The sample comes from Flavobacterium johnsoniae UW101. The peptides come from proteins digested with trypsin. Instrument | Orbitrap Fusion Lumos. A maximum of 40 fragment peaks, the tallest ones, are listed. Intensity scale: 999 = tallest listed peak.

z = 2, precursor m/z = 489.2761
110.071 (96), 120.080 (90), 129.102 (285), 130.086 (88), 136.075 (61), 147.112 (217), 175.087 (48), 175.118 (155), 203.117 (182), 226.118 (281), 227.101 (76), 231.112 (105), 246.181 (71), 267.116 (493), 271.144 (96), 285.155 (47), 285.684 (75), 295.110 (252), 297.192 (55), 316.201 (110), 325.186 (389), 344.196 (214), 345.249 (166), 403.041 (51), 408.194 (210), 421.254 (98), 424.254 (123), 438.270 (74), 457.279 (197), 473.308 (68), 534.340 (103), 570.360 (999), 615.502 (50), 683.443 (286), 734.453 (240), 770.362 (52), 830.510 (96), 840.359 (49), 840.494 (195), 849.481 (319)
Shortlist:
#1 M[+15.9949]FLPQVVK | 0.99
PTMs: oxidation on M1
Precursor error: -4.0 ppm
Explained intensity: 70%
Protein's organism: Flavobacterium johnsoniae
Ions assigned:
147.112  y1
246.181  y2
345.249  y3
473.308  y4
570.360  y5
285.684  y5 2+
683.443  y6
830.510  y7
295.110  b2
408.194  b3
129.102  y1-H2O
130.086  y1-NH3
231.112  b2-CH4SO
344.196  b3-CH4SO
267.116  a2
457.279  precursor-CH4SO 2+
226.118  PQ internal
325.186  PQV internal
424.254  PQVV internal
438.270  LPQV internal
120.080  imm F